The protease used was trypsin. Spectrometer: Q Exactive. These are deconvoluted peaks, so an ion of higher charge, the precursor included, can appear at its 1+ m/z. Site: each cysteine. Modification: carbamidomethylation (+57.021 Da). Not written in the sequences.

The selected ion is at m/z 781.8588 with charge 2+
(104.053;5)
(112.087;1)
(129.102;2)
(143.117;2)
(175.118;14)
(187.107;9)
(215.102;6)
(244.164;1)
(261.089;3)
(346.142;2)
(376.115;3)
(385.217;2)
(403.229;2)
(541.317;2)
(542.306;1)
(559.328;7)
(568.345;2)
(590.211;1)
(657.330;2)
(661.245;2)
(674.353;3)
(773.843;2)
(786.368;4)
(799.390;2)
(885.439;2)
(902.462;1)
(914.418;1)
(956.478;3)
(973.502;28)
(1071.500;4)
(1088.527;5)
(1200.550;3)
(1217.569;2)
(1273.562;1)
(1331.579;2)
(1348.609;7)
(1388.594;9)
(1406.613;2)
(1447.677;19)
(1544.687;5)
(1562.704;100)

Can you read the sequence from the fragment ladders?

Taking the precursor at m/z 781.8588 with its charge of 2+, we get a neutral mass of 1561.703 Da.

y series, reading in from the C-terminus, initial value water plus a proton (19.018):
y1 175.118: +156.100 = R
y3 403.229: +228.111 = maybe D + L/I, or E + V, or M + P; order not shown
y4 559.328: +156.099 = R
y5 674.353: +115.025 = D
y7 902.462: +228.109 = maybe D + L/I, or E + V, or M + P; order not shown
y8 973.502: +71.040 = A
y9 1088.527: +115.025 = D
y10 1217.569: +129.042 = E
y11 1348.609: +131.040 = M
y12 1447.677: +99.068 = V
From the last y ion to the whole peptide (MH+): 115.03 = D

The b ladder begins at 1.007 (a proton) and is read from the N-terminus:
b2 215.102: +214.095 = maybe D + V; order not shown
b3 346.142: +131.040 = M
b5 590.211: +244.069 = maybe D + E, or M(+15.99) + P; order not shown
b6 661.245: +71.034 = A
b? 1273.562: +612.317 = a gap of unknown composition
b? 1388.594: +115.032 = D
Difference between MH+ less water and the last b ion: 156.11 = R

From b 1273.562, y 403.229 and the neutral mass: 113.07 = L/I

Putting the steps together: DVMEDA<gap 228.109>DRLDR. This is not a full sequence. L stands for leucine or isoleucine, which have the same mass.

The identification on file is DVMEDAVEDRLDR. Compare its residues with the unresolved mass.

- VE: calculated 228.111, observed 228.109
Calculated mass 1561.704 Da; observed 1561.703 Da.

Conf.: 99%
Fragment matches:
1562.704 prec
973.502 y8
1447.677 y12
175.118 y1
187.107 a2
1388.594 b12
559.328 y4
1348.609 y11
215.102 b2
1088.527 y9
104.053 M immonium
786.368 y6-NH3
1071.500 y9-NH3
376.115 MED internal
1200.550 y10-NH3
674.353 y5
261.089 ME internal
956.478 y8-NH3
885.439 y7-NH3
541.317 y4-H2O
661.245 b6
385.217 y3-H2O
1331.579 y11-NH3
1217.569 y10
346.142 b3
657.330 y5-NH3
403.229 y3
542.306 y4-NH3
112.087 R-NH3 immonium
1273.562 b11
590.211 b5
902.462 y7